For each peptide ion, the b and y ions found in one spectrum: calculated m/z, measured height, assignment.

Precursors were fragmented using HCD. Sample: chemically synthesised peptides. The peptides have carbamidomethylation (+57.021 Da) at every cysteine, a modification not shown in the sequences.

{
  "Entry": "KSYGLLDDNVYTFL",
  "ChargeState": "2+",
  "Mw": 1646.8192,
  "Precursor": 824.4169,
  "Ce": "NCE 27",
  "mass": [132.102, 216.134, 279.170, 379.198, 380.218, 436.219, 503.746, 543.281, 549.303, 553.280, 634.812, 662.387, 685.335, 758.870, 777.414, 892.441, 1006.484, 1105.552, 1268.616, 1269.636, 1369.663, 1516.732],
  "RelativeIntensity": [3, 2, 100, 2, 18, 2, 5, 10, 14, 13, 6, 11, 23, 5, 7, 5, 18, 61, 46, 18, 55, 4],
  "annotation": ["y1", "b2", "y2", "b3", "y3", "b4", "b9++", "y4", "b5", "b10++", "b11++", "b6", "b12++", "b13++", "b7", "b8", "b9", "b10", "b11", "y11", "b12", "b13"]
}

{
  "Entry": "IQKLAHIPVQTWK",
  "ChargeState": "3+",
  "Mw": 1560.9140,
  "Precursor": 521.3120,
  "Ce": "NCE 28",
  "mass": [147.113, 242.150, 333.192, 346.216, 379.713, 402.758, 434.240, 436.255, 451.285, 504.785, 540.303, 562.298, 596.846, 615.372, 660.893, 691.425, 724.922, 758.420, 804.509, 871.504, 1008.562, 1079.600, 1192.684],
  "RelativeIntensity": [5, 17, 2, 19, 43, 20, 4, 4, 2, 2, 3, 6, 8, 1, 40, 31, 15, 100, 13, 5, 2, 1, 1],
  "annotation": ["y1", "b2", "y2", "b6++", "y6++", "b7++", "y3", "y7++", "b8++", "y8++", "y9++", "y4", "y10++", "b11++", "y11++", "b6", "y12++", "y6", "b7", "y7", "y8", "y9", "y10"]
}

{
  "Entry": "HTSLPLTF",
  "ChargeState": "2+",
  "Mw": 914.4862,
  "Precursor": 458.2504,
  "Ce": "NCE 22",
  "mass": [166.086, 239.114, 267.134, 268.645, 325.187, 375.711, 439.230, 649.367, 677.387, 750.414],
  "RelativeIntensity": [100, 4, 40, 13, 4, 22, 17, 59, 4, 42],
  "annotation": ["y1", "b2", "y2", "b5++", "b6++", "b7++", "b4", "b6", "y6", "b7"]
}

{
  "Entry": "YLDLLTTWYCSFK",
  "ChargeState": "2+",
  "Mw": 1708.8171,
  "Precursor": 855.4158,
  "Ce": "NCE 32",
  "mass": [147.113, 277.155, 294.181, 381.213, 392.182, 505.266, 541.244, 618.350, 704.307, 890.387, 991.434, 1092.482, 1205.566, 1318.650, 1416.650, 1433.677, 1546.761],
  "RelativeIntensity": [5, 31, 6, 14, 100, 16, 31, 3, 29, 21, 25, 52, 24, 7, 2, 15, 1],
  "annotation": ["y1", "b2", "y2", "y3", "b3", "b4", "y4", "b5", "y5", "y6", "y7", "y8", "y9", "y10", "b11", "y11", "y12"]
}

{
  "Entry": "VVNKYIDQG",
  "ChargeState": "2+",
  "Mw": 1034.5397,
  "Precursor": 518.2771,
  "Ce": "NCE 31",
  "mass": [199.144, 204.098, 313.187, 319.125, 416.732, 432.209, 441.282, 595.272, 604.345, 717.429, 723.367, 832.456, 837.410, 936.479],
  "RelativeIntensity": [77, 23, 12, 17, 7, 4, 16, 11, 36, 21, 21, 30, 100, 24],
  "annotation": ["b2", "y2", "b3", "y3", "b7++", "y4", "b4", "y5", "b5", "b6", "y6", "b7", "y7", "y8"]
}

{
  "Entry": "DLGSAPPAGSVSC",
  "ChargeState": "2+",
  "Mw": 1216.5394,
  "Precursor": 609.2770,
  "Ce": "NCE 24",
  "mass": [179.048, 229.118, 266.081, 286.140, 373.172, 444.209, 677.292, 709.352, 774.345, 845.382, 853.405, 952.473, 1039.505],
  "RelativeIntensity": [76, 14, 62, 5, 10, 19, 10, 10, 100, 10, 5, 10, 10],
  "annotation": ["y1", "b2", "y2", "b3", "b4", "b5", "y7", "b8", "y8", "y9", "b10", "b11", "b12"]
}

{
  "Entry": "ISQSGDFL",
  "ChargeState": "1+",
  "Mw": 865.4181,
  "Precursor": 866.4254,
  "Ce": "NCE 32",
  "mass": [201.123, 279.170, 329.182, 416.214, 473.235, 538.251, 588.262, 666.309, 735.331, 753.341],
  "RelativeIntensity": [27, 100, 31, 40, 15, 39, 56, 27, 41, 17],
  "annotation": ["b2", "y2", "b3", "b4", "b5", "y5", "b6", "y6", "b7", "y7"]
}

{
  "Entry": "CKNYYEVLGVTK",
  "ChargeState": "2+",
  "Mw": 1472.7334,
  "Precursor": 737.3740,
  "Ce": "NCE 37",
  "mass": [147.113, 248.160, 289.133, 347.229, 403.176, 404.250, 517.334, 566.239, 616.403, 729.302, 745.445, 858.345, 908.509, 957.413, 1071.572, 1185.615],
  "RelativeIntensity": [48, 100, 57, 17, 41, 79, 53, 9, 27, 6, 25, 13, 30, 13, 14, 28],
  "annotation": ["y1", "y2", "b2", "y3", "b3", "y4", "y5", "b4", "y6", "b5", "y7", "b6", "y8", "b7", "y9", "y10"]
}

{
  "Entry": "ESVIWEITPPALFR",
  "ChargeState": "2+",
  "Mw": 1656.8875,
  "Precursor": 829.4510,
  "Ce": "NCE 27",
  "mass": [217.082, 316.150, 322.187, 401.235, 429.234, 435.271, 603.361, 615.314, 700.414, 744.356, 801.462, 857.440, 914.546, 958.488, 1043.588, 1229.668, 1342.752],
  "RelativeIntensity": [3, 32, 3, 9, 20, 2, 4, 11, 100, 12, 70, 5, 47, 4, 54, 61, 7],
  "annotation": ["b2", "b3", "y2", "y7++", "b4", "y3", "y5", "b5", "y6", "b6", "y7", "b7", "y8", "b8", "y9", "y10", "y11"]
}

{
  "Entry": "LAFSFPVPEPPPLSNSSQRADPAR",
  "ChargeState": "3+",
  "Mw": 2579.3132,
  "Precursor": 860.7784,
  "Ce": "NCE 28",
  "mass": [175.119, 185.128, 332.197, 343.209, 419.229, 566.297, 699.858, 748.384, 796.911, 861.432, 909.958, 959.492, 988.514, 1008.019, 1081.553, 1125.069],
  "RelativeIntensity": [7, 5, 3, 44, 8, 5, 2, 2, 54, 52, 59, 6, 2, 100, 5, 4],
  "annotation": ["y1", "b2", "b3", "y3", "b4", "b5", "y13++", "y14++", "y15++", "y16++", "y17++", "y18++", "b9", "y19++", "y20++", "y21++"]
}

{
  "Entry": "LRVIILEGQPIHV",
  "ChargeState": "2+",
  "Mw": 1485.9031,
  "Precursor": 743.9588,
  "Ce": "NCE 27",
  "mass": [255.145, 270.192, 465.282, 511.821, 560.348, 595.429, 650.362, 685.419, 708.513, 837.556, 892.489, 894.577, 1005.573, 1022.636, 1232.772],
  "RelativeIntensity": [100, 4, 29, 13, 14, 8, 8, 90, 8, 17, 6, 5, 5, 54, 79],
  "annotation": ["y2", "b2", "y4", "b9++", "b10++", "b5", "y6", "b12++", "b6", "b7", "y8", "b8", "y9", "b9", "b11"]
}

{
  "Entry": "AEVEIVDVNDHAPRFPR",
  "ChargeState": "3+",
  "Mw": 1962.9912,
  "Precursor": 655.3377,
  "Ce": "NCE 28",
  "mass": [175.119, 201.087, 300.155, 372.219, 429.198, 440.749, 498.262, 542.282, 555.284, 604.818, 641.350, 662.331, 672.394, 711.865, 768.408, 832.929, 880.490, 882.463],
  "RelativeIntensity": [1, 53, 18, 1, 21, 35, 2, 7, 9, 29, 1, 54, 2, 100, 65, 63, 5, 32],
  "annotation": ["y1", "b2", "b3", "y6++", "b4", "y7++", "y8++", "b5", "y9++", "y10++", "b6", "y11++", "y5", "y12++", "y13++", "y14++", "y7", "y15++"]
}

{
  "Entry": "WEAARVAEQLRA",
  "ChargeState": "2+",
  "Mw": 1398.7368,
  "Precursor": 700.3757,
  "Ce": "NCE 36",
  "mass": [316.129, 387.166, 487.299, 507.296, 542.815, 614.305, 616.341, 655.852, 687.378, 786.447, 913.453, 1041.511, 1154.595],
  "RelativeIntensity": [53, 22, 41, 28, 100, 22, 25, 32, 48, 63, 52, 48, 25],
  "annotation": ["b2", "b3", "y4", "y9++", "y10++", "b5", "y5", "b11++", "y6", "y7", "b8", "b9", "b10"]
}